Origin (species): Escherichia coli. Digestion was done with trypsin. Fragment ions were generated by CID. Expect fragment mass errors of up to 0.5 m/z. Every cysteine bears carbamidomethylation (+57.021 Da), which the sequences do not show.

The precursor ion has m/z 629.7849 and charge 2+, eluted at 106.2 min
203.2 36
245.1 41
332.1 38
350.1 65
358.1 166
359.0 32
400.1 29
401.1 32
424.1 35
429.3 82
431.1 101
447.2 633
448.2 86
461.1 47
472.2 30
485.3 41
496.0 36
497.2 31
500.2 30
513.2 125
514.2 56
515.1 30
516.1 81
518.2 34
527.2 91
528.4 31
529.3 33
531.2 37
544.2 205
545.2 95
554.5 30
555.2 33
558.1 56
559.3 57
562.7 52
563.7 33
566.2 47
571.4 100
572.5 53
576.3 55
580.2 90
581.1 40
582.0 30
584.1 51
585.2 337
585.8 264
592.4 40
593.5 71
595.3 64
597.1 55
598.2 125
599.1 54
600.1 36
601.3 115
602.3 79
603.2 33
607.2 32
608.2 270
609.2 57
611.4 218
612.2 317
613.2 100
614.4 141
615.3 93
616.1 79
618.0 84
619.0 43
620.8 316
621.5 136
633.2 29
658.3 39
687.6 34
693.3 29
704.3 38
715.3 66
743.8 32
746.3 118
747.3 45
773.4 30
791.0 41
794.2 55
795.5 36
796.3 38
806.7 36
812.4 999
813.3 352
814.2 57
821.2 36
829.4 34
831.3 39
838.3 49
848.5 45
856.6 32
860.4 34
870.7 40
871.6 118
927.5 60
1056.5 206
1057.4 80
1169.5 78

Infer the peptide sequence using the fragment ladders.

Neutral mass 1257.555 Da (precursor m/z 629.7849, 2+).

The y series goes from the C-terminus, and its starting value is water plus a proton (19.018):
y2 203.2: +184.2 = a gap, perhaps A + L/I, or P + S
y4 447.2: +244.0 = a gap, perhaps D + E, or F + P, or L/I + M, or M(+15.99) + P
y5 633.2: +186.0 = W
y6 746.3: +113.1 = L/I
From the last y ion to the intact peptide (MH+): 512.3 = a gap, left open

b ions: N-terminus first, starting mass one proton (1.007):
b(n) 350.1: +349.1 = a gap, perhaps W + Y
b(n) 513.2: +163.1 = Y
b(n) 812.4: +299.2 = a gap, perhaps L/I + W
b(n) 927.5: +115.1 = D
b(n) 1056.5: +129.0 = E
b(n) 1169.5: +113.0 = L/I
Spacing between the final b ion and MH+ minus water: 71.1 = A

So far the sequence reads <349.1>YLWDELA, with masses in place of the unread parts. L = Leu or Ile.

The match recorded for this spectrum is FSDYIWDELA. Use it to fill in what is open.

The gap of 349.1 is FSD, calculated 349.127.
Its calculated mass is 1257.555 Da, and the precursor gives 1257.555.

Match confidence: almost certain, 99%
Assignments: 203.2: y2, 350.1: b3, 447.2: y4, 448.2: y4 isotope, 485.3: a4, 513.2: b4, 514.2: b4 isotope, 608.2: b5-H2O, 609.2: b5-H2O isotope, 620.8: precursor-H2O^2, 633.2: y5, 746.3: y6, 747.3: y6 isotope, 812.4: b6, 813.3: b6 isotope, 927.5: b7, 1056.5: b8, 1057.4: b8 isotope, 1169.5: b9